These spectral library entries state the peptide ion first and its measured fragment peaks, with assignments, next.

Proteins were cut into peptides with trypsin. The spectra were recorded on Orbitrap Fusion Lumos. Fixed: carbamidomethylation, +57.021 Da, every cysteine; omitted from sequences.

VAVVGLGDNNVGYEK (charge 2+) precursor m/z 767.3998
129.10 / 7; 136.08 / 4 (Imm-Y); 143.12 / 22 (a2);
147.11 / 8 (y1); 171.11 / 94 (b2); 171.15 / 17 (int(VV-CO));
177.10 / 9; 199.14 / 8 (int(VV)); 221.09 / 4 (int(GY));
225.16 / 34; 228.13 / 7 (int(GLG)); 256.17 / 13 (int(VVG));
258.14 / 12 (y2-H2O); 270.18 / 75 (b3); 276.16 / 11 (y2);
290.19 / 8; 299.21 / 8; 324.23 / 5;
327.20 / 22 (int(AVVG)); 341.22 / 12; 341.26 / 6 (a4);
357.25 / 10; 369.25 / 5 (b4); 381.25 / 4;
398.28 / 4 (a5); 401.14 / 7 (int(GDNN)); 412.29 / 7;
426.27 / 4 (b5); 439.22 / 13 (y3); 440.29 / 10;
466.16 / 4; 483.18 / 6; 496.24 / 67 (y4);
500.21 / 9; 523.18 / 4; 554.22 / 7;
595.31 / 28 (y5); 608.27 / 5; 625.29 / 6;
635.28 / 4; 636.27 / 10; 653.29 / 12;
670.32 / 7; 692.32 / 5; 703.27 / 4;
709.35 / 15 (y6); 710.33 / 4; 769.38 / 4;
806.37 / 7 (y7-NH3); 823.39 / 29 (y7); 876.42 / 7;
938.42 / 17 (y8); 978.42 / 6 (y9-NH3); 995.44 / 98 (y9);
1048.47 / 6; 1108.52 / 24 (y10); 1130.51 / 5;
1135.50 / 15; 1147.53 / 5 (y11-H2O); 1148.52 / 13 (y11-NH3);
1165.55 / 100 (y11); 1247.59 / 5 (y12-NH3); 1264.61 / 35 (y12);
1514.76 / 5
Estimated confidence: near certain, 99%